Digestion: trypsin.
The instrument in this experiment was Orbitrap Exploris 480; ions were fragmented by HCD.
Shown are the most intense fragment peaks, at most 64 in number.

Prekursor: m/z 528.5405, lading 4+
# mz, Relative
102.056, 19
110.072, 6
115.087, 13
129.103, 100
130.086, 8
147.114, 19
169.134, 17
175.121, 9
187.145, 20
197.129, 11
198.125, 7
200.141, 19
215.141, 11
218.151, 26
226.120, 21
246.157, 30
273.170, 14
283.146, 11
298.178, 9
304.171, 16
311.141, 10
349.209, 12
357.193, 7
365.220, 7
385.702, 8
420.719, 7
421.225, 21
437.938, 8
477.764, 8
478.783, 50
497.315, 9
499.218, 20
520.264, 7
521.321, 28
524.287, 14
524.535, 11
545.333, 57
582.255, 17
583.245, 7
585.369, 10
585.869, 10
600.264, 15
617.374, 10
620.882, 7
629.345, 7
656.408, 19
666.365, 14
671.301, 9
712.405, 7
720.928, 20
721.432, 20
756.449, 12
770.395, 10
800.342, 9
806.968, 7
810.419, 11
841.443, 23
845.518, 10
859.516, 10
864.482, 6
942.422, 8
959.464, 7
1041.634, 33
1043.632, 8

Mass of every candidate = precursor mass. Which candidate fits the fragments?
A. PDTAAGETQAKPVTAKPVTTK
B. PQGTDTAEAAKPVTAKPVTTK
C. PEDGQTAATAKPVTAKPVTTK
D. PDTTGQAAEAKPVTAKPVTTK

B
Totals of matched b and y ions: 10 for A, 22 for B, 10 for C and 14 for D.

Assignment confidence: 0.99
Explained peaks: 129.103: y1-H2O | 545.333: y5 | 1041.634: y10 | 521.321: y10²⁺ | 226.120: b2 | 721.432: y14²⁺ 13C | 499.218: b5 | 720.928: y14²⁺ | 656.408: y13²⁺ | 200.141: internal-AK | 102.056: E immonium | 147.114: y1 | 582.255: b6-H2O | 169.134: internal-PV-CO | 600.264: b6 | 273.170: y5²⁺ | 524.287: p-NH3⁴⁺ | 756.449: y15²⁺ | 349.209: y3 | 197.129: internal-PV | 524.535: p-NH3⁴⁺ 13C | 585.869: y11²⁺ 13C | 585.369: y11²⁺ | 845.518: y8 | 800.342: b8 | 298.178: internal-PVT | 671.301: b7 | 437.938: y13³⁺ | 130.086: y1-NH3 | 942.422: b10 | 629.345: y19³⁺ | 620.882: y12²⁺ | 198.125: a2 | 712.405: y14-NH3²⁺ | 806.968: y16²⁺ | 583.245: b6-NH3 | 864.482: y17²⁺